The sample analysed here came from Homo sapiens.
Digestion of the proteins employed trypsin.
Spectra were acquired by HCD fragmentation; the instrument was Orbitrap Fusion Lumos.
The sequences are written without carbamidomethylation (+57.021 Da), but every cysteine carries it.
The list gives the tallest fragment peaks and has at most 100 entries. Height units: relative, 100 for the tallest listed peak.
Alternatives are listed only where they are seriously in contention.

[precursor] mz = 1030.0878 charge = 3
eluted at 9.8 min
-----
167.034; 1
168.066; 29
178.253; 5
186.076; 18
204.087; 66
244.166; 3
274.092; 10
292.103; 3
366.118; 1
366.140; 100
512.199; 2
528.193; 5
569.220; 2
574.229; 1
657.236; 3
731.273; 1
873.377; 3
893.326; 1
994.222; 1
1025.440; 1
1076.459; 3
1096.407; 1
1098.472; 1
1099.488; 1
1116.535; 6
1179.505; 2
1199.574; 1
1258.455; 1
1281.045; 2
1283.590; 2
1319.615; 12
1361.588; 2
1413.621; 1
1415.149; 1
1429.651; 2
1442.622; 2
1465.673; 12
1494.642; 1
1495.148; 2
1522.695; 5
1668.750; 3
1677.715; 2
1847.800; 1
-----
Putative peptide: NECGILADPK plus an N-glycan near 1972 Da; its composition is open
Reliability: good, 90%
Runners-up: nothing close
Measured neutral mass: 3087.242 Da
Marked peaks: [(168.066, "ox HexNAc-2H2O"), (186.076, "ox HexNAc-H2O"), (204.087, "ox HexNAc"), (244.166, "y2"), (366.140, "ox HexHexNAc"), (512.199, "ox HexHexNAcFuc"), (528.193, "ox Hex2HexNAc"), (574.229, "b5"), (873.377, "b8"), (1116.535, "Y0"), (1319.615, "Y1"), (1465.673, "Y1+Fuc"), (1522.695, "Y2"), (1668.750, "Y2+Fuc")]